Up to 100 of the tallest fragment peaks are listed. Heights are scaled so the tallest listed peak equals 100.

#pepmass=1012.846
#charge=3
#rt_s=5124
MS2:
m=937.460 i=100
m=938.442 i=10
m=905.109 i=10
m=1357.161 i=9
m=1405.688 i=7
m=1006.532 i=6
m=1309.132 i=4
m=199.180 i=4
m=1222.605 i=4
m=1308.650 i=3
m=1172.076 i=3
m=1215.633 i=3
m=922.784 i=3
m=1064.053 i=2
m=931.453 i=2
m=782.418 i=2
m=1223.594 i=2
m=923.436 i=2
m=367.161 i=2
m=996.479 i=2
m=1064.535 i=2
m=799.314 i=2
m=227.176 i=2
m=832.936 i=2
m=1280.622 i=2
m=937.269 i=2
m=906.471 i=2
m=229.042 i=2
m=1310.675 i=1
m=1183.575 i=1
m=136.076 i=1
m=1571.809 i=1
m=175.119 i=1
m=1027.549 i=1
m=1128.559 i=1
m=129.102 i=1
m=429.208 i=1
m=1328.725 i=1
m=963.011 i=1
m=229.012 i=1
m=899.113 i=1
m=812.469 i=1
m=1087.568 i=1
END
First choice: LLPPGDTSEDSLFTPRPGEGSAPGVLPSSR (confident, 99%)
Bonds covered: 16 of 29
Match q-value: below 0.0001
Protein: Pleckstrin homology domain-containing family A member 2 (PLEKHA2, Q9HB19)
Residues: 367-396
Labelled peaks: 175.119 is y1 | 199.180 is a2 | 227.176 is b2 | 367.161 is int PPGD | 429.208 is y4-NH3 | 782.418 is y16^2 | 812.469 is y8 | 832.936 is y17^2 | 905.109 is y27^3 | 906.471 is y18^2 | 937.460 is y28^3 | 963.011 is y19^2 | 996.479 is b19-H2O^2 | 1006.532 is y20^2 | 1027.549 is y11 | 1064.053 is y21^2 | 1128.559 is y22^2 | 1172.076 is y23^2 | 1222.605 is y24^2 | 1308.650 is y26^2 | 1310.675 is y14 | 1357.161 is y27^2 | 1405.688 is y28^2
Looks chimeric with: IIGAVDQIQLTQAQLEER/2 at m/z 1013.05, with 1087.568 is y9 | 1215.633 is y10 | 1328.725 is y11 | 1571.809 is y13

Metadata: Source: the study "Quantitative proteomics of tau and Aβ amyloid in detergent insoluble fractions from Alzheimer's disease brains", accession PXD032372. Organism(s): Homo sapiens. Sample conditions: material: frontal cortex; clinical group: Alzheimer's disease. Proteins were proteolysed with trypsin. Acquired on Orbitrap Eclipse with HCD.